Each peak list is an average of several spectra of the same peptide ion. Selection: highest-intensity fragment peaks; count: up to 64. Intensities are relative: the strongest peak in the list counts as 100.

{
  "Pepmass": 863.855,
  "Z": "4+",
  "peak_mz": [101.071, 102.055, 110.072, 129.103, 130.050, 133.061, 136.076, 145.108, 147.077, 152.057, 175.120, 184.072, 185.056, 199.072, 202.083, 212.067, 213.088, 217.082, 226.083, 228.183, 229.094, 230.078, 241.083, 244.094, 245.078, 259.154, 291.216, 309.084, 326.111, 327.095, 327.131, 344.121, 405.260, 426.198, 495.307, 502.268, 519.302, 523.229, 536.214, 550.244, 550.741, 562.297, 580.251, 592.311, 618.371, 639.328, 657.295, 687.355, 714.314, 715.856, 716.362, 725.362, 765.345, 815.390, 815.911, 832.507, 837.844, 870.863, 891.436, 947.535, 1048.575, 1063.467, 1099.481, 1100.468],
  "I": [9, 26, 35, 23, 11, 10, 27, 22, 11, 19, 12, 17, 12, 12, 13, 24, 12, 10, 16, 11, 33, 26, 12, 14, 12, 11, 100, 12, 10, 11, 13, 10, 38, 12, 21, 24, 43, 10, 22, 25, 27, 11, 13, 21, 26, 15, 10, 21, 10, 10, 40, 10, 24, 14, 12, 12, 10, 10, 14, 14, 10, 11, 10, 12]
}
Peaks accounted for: none
Candidate peptides: unassigned

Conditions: Origin (species): Plasmodium falciparum. The fragmentation method was HCD.